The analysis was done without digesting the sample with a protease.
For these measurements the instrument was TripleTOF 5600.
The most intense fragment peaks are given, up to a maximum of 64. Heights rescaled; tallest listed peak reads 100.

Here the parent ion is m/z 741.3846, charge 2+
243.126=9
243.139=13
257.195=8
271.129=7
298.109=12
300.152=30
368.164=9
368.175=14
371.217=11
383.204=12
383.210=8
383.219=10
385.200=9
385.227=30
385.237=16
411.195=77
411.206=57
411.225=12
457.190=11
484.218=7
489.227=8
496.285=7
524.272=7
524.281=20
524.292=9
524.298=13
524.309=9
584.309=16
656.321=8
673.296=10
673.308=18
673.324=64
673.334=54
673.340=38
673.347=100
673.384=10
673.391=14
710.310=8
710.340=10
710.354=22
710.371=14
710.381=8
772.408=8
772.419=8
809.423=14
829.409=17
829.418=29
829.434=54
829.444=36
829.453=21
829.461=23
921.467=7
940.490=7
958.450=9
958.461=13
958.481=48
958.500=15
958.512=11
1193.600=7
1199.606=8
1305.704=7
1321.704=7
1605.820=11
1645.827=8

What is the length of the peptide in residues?
Number of residues: 13.

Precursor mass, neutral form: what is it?
The neutral mass is 1480.755 Da, from (m/z − 1.00728) × 2.

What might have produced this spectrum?
(pyro)-QWLLEGVPMRQAA (prob. 0.99)

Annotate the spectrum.
673.347 (y6), 772.408 (y7), 829.434 (y8), 958.481 (y9), 411.206 (b3), 524.292 (b4), 710.354 (b6), 809.423 (b7), 1193.600 (b10), 1321.704 (b11), 656.321 (y6-NH3), 940.490 (y9-H2O), 584.309 (y11-NH3²⁺), 383.210 (a3), 300.152 (int(LEG)), 385.200 (int(PMR))